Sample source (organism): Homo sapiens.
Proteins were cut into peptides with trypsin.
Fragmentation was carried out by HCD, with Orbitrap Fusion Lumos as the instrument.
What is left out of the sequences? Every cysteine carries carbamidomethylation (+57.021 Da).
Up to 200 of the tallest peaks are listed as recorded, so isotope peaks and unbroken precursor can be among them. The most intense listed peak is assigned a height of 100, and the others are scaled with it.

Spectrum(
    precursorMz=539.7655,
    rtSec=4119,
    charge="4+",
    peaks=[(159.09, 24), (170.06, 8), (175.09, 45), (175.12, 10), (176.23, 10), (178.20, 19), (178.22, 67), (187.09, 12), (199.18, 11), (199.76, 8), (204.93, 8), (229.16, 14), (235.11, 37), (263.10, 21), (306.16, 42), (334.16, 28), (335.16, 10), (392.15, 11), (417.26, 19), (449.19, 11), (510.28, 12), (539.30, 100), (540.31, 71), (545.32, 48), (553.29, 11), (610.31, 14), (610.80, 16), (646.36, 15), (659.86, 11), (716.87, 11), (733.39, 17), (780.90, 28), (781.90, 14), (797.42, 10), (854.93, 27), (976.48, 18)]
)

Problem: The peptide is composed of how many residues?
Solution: The peptide has 16 residues.

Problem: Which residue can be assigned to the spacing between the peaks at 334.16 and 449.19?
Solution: The match is aspartate (D): gap 115.03, residue mass 115.03.

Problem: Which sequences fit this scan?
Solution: FWDFELVKDENSTQK(gg)R [almost certain, 99%]

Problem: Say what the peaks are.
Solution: 159.09 = immonium W | 175.12 = y1 | 235.11 = DF-CO internal | 263.10 = DF internal | 306.16 = a2 | 334.16 = b2 | 335.16 = b2 iso1 | 392.15 = DFE internal | 417.26 = y2 | 449.19 = b3 | 545.32 = y3 | 610.31 = y9(2+) | 610.80 = y9(2+) iso1 | 646.36 = y4 | 733.39 = y5 | 780.90 = y12(2+) | 976.48 = y7

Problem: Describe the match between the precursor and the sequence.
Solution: m/z calculated: 539.7656. Resulting error: -0.2 ppm.

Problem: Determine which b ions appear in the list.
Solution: b2 and b3.

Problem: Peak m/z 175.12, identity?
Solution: For m/z 175.12, the assignment is y1: the last residue (R), charge 1+.